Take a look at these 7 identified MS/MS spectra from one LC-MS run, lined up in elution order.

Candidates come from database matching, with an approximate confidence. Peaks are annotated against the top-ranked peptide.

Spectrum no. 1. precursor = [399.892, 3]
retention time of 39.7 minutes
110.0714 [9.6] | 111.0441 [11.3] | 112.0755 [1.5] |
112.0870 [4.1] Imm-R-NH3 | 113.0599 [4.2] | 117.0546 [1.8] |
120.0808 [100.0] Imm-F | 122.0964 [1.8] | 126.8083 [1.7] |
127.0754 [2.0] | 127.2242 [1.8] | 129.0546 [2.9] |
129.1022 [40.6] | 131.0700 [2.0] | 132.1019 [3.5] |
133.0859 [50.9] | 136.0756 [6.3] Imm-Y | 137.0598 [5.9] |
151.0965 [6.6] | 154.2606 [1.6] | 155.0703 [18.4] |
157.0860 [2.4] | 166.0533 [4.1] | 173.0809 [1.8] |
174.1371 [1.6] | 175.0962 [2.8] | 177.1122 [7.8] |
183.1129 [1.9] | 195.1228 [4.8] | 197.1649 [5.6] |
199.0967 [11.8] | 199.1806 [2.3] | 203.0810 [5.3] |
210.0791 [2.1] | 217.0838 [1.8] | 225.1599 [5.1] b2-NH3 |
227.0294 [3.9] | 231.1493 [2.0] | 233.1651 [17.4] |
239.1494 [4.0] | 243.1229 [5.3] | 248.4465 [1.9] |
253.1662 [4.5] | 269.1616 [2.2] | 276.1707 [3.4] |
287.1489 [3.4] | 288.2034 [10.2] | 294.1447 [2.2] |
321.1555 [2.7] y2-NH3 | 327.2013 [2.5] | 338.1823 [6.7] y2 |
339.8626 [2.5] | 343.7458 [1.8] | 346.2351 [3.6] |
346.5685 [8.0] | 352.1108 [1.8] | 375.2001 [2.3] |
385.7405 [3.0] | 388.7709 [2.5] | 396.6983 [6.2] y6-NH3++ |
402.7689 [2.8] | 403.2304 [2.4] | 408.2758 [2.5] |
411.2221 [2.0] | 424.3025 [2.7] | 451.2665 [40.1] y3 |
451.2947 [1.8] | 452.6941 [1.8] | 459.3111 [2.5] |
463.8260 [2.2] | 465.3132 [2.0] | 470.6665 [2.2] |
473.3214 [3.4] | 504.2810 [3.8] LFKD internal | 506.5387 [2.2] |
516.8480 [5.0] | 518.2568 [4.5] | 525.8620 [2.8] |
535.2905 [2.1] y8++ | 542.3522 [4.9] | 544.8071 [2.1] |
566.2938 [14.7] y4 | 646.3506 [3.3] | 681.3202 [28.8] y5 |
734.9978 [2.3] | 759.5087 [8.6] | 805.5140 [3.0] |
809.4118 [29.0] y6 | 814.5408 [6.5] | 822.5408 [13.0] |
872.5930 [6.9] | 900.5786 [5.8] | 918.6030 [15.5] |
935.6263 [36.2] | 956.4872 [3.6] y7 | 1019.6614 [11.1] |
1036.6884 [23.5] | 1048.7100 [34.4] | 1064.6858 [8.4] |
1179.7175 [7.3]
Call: KLFKDDIRY - very strong, 99%
Monoisotopic mass: 1196.6554 Da; Order not fixed by the main ion series: R8-Y9

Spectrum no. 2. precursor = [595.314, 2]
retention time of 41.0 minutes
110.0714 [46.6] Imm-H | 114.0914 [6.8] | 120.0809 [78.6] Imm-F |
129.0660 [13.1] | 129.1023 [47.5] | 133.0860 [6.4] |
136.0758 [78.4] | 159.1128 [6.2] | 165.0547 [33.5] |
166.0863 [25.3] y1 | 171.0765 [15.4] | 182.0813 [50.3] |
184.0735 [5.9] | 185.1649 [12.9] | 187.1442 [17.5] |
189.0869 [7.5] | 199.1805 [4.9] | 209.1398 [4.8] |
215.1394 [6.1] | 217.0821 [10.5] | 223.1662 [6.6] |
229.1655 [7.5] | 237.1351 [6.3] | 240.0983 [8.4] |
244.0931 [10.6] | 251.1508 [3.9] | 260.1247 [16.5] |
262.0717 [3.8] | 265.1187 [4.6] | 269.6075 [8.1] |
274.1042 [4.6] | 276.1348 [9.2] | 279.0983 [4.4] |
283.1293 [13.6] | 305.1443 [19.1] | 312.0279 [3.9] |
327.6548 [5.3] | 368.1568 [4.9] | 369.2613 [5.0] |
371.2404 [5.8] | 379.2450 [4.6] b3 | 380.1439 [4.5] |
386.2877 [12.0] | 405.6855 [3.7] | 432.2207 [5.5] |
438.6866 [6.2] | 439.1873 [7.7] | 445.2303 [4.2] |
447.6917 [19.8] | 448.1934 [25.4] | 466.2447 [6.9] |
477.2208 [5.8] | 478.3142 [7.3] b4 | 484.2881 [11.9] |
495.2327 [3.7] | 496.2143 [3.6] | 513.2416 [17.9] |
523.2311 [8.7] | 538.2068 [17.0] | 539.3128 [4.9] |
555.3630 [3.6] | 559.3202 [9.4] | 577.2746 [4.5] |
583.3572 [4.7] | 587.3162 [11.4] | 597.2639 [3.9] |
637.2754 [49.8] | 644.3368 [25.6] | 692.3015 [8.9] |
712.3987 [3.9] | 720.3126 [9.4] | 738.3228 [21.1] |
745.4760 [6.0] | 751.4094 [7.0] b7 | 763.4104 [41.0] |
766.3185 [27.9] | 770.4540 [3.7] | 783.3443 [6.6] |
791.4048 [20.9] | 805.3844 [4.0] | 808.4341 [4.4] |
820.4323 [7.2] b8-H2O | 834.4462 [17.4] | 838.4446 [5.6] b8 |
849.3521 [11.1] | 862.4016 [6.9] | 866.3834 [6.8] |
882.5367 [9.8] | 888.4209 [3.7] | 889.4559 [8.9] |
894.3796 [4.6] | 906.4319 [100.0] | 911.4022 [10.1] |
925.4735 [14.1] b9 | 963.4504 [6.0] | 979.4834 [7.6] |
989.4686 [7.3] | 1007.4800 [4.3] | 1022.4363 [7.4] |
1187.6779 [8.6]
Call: KLHVSGESSVF - strong, 90%
Monoisotopic mass: 1188.6139 Da; Order not fixed by the main ion series: K1-H3, S5-E7
Likely co-fragmented peptide: TLRSEGFDTY (2+, m/z 594.78): 182.0813: y1 | 215.1394: b2 | 283.1293: y2 | 371.2404: b3 | 587.3162: b5 | 644.3368: b6 | 791.4048: b7 | 906.4319: b8 | 1007.4800: b9

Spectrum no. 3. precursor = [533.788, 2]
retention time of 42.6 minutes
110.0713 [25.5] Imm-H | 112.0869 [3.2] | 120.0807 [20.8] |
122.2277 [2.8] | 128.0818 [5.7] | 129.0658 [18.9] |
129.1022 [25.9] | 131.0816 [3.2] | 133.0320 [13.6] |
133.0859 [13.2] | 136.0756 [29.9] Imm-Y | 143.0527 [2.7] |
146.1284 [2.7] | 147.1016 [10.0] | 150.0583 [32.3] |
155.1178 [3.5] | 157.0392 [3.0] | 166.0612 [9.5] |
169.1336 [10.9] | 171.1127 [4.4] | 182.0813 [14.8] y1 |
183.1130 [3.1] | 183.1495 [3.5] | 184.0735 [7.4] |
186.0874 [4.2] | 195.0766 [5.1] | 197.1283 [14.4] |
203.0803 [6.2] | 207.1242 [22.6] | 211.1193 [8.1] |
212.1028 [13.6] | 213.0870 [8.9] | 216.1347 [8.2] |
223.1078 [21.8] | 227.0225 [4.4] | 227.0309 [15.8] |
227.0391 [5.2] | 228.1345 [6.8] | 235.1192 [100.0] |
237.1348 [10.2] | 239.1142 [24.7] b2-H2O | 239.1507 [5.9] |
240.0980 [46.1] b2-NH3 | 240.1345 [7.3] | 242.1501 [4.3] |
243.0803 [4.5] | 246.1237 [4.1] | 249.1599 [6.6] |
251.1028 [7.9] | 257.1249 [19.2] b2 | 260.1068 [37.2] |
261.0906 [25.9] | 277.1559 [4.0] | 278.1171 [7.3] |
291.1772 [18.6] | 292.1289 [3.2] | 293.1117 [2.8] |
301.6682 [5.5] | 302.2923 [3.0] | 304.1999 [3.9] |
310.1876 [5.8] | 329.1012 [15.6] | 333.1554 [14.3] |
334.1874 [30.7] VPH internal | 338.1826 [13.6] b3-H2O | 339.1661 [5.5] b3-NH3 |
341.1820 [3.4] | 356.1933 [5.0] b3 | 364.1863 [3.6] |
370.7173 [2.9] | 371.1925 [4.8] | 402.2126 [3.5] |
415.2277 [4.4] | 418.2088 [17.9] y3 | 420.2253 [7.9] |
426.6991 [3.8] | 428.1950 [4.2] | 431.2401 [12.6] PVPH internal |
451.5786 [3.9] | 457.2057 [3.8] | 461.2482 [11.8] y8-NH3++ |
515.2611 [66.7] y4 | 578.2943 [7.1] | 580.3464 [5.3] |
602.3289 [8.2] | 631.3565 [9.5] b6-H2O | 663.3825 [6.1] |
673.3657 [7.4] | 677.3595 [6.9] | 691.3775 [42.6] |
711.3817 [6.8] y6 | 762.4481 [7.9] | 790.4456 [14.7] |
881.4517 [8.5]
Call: QQVPVPHVY - very strong, 99%
Monoisotopic mass: 1065.5607 Da; Order not fixed by the main ion series: P4-V5, H7-V8

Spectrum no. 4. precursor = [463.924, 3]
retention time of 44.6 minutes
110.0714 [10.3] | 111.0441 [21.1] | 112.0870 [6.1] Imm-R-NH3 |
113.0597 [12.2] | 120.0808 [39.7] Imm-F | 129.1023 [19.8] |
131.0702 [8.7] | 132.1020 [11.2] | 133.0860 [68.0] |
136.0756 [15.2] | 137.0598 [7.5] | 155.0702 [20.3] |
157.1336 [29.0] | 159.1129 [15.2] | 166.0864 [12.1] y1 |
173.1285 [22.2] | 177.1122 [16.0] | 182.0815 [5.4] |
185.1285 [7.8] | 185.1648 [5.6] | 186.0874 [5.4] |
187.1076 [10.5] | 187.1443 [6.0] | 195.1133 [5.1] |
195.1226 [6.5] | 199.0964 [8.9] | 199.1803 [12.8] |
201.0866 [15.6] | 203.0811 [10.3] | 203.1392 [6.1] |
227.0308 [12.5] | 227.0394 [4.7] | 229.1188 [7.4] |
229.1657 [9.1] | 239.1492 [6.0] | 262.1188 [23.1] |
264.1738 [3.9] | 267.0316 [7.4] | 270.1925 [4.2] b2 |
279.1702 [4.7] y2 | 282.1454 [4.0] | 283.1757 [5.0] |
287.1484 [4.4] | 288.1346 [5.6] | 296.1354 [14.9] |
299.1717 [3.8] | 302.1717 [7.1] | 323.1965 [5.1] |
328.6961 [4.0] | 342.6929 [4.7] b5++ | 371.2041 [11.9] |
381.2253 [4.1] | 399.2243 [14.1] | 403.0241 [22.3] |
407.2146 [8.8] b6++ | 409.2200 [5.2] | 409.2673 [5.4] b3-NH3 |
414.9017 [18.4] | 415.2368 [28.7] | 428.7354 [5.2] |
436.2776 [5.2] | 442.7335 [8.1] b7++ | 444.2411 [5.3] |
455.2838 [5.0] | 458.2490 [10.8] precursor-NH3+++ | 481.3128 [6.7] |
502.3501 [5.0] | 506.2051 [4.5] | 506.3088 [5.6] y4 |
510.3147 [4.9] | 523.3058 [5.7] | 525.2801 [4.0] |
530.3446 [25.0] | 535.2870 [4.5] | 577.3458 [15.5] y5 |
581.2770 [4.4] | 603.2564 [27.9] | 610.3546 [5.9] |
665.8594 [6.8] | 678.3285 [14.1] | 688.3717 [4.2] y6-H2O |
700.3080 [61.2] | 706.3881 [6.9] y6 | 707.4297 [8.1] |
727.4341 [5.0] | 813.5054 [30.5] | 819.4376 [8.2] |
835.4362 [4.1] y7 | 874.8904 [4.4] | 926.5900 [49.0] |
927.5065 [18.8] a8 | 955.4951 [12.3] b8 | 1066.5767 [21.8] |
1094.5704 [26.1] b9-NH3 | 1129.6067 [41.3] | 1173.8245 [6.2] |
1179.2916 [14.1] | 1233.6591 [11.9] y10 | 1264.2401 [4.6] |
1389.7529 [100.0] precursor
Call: RLREEEAARLF - strong, 90%
Monoisotopic mass: 1388.7524 Da; Order not fixed by the main ion series: R3-E4

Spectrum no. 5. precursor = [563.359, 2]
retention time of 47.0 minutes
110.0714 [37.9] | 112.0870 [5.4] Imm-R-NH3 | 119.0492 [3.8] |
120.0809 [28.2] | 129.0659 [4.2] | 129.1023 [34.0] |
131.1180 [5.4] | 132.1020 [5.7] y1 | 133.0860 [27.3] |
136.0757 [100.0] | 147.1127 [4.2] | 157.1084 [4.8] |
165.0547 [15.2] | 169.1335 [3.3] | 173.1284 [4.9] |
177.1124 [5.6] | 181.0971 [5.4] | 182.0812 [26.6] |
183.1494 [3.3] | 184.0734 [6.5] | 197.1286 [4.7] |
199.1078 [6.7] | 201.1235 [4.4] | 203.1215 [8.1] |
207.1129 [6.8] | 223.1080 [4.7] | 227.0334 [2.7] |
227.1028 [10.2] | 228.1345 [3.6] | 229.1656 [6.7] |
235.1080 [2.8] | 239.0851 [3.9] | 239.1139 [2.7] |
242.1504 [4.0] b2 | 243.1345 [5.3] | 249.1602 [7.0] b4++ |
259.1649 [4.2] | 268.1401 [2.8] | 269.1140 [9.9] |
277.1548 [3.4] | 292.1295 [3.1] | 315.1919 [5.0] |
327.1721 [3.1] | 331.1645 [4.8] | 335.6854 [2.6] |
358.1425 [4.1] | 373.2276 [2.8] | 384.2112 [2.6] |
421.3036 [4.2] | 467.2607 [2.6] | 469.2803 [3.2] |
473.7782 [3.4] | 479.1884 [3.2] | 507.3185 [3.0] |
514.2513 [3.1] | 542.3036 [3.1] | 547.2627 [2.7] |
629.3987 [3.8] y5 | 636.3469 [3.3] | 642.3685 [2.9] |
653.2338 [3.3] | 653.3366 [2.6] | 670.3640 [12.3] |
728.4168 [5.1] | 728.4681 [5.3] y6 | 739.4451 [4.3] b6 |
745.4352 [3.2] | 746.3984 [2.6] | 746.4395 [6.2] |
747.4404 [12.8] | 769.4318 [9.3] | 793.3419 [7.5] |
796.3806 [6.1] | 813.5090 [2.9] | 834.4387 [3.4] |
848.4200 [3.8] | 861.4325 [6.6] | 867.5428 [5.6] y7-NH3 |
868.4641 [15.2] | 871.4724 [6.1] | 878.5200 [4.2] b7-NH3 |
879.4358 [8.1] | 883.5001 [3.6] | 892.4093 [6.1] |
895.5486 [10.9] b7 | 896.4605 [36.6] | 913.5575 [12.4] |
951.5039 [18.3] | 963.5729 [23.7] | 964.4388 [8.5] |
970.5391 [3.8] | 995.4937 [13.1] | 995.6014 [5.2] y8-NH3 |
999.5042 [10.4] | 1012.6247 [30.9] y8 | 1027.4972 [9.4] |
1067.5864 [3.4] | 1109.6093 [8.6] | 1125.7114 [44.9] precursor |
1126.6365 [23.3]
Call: IQRVLERVL - strong, 90%
Monoisotopic mass: 1124.7030 Da; Order not fixed by the main ion series: L5-E6

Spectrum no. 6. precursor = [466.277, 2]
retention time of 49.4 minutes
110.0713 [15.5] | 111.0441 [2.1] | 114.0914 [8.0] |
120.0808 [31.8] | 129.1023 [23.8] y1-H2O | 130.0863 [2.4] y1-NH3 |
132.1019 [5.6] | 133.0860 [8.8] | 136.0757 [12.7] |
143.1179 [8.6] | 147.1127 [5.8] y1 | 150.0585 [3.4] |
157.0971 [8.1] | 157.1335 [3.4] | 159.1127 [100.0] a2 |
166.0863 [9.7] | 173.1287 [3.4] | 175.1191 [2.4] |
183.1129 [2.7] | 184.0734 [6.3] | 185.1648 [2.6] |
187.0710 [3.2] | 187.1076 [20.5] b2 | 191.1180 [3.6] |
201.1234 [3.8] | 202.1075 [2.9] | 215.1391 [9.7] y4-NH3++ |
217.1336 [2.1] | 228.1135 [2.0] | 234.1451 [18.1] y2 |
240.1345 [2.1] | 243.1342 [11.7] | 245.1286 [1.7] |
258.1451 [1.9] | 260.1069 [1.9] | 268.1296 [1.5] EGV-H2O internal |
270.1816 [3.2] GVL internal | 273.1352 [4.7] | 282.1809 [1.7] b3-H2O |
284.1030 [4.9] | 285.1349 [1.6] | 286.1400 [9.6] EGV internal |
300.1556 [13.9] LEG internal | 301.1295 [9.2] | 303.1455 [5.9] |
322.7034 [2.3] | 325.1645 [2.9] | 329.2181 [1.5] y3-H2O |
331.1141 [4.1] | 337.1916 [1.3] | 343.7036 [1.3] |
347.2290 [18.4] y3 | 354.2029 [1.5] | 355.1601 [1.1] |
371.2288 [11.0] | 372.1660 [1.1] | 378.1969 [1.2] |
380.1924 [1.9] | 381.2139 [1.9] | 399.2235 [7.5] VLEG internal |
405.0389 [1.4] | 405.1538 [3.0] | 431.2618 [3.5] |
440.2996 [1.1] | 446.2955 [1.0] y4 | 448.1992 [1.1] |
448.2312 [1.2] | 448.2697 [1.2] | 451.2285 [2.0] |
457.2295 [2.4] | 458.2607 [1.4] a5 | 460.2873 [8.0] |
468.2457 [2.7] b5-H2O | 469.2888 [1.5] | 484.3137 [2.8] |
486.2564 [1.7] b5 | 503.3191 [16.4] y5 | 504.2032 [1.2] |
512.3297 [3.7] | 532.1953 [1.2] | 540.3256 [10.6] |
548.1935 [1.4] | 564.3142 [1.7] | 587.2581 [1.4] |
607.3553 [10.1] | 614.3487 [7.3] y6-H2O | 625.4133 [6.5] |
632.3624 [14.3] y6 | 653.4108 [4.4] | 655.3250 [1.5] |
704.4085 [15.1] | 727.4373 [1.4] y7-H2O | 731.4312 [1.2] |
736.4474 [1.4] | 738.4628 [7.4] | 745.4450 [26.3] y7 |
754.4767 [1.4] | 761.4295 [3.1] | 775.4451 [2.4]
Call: SVLEGVLSK - very strong, 99%
Monoisotopic mass: 930.5386 Da; Order not fixed by the main ion series: S1-V2

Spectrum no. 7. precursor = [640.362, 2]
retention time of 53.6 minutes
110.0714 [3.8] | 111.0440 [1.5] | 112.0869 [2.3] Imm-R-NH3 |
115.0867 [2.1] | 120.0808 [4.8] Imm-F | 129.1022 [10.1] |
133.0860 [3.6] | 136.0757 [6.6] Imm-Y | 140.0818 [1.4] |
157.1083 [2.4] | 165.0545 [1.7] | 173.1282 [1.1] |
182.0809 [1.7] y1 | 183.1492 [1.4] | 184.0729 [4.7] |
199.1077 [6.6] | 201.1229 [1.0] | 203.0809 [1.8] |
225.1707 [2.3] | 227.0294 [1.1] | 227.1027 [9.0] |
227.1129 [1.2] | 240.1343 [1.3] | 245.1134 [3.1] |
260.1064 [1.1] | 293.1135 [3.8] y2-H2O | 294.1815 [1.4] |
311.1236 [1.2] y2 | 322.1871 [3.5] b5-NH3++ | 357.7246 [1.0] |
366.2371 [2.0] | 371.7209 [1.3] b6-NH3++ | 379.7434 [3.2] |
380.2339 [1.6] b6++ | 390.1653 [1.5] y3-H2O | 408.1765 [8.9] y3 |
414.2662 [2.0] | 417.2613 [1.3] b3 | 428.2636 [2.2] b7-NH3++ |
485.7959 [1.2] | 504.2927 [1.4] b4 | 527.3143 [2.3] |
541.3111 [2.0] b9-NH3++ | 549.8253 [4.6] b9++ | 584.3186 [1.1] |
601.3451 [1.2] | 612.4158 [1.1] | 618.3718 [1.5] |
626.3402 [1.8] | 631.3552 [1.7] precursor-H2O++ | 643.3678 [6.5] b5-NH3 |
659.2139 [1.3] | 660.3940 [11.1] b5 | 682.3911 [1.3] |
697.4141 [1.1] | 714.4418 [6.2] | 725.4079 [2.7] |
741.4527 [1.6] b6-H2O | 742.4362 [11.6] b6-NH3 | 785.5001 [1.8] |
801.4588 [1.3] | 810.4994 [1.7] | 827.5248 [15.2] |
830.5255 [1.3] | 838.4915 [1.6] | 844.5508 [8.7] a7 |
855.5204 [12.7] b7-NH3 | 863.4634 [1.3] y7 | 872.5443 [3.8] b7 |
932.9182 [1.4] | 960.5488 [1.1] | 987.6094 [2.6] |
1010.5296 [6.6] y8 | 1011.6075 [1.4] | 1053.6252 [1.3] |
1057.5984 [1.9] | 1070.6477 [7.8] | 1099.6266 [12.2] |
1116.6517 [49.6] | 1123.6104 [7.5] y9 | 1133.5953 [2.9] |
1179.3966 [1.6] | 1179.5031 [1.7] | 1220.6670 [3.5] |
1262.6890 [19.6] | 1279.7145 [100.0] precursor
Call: RLFSRVIPEY - very strong, 99%
Monoisotopic mass: 1278.7085 Da; Order not fixed by the main ion series: none

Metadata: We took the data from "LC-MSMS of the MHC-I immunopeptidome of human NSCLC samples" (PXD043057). Organism(s): Homo sapiens. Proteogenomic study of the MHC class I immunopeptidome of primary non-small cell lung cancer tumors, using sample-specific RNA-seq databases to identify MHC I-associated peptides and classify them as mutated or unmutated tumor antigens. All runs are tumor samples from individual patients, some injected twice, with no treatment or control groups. The sample: material: lung tumor tissue; clinical group: non-small cell lung carcinoma; extract: MHC class I immunoprecipitation (W6/32), eluted peptides. Note that the peptides were measured with no protease digestion. Measurements were performed with orbitrap as the instrument.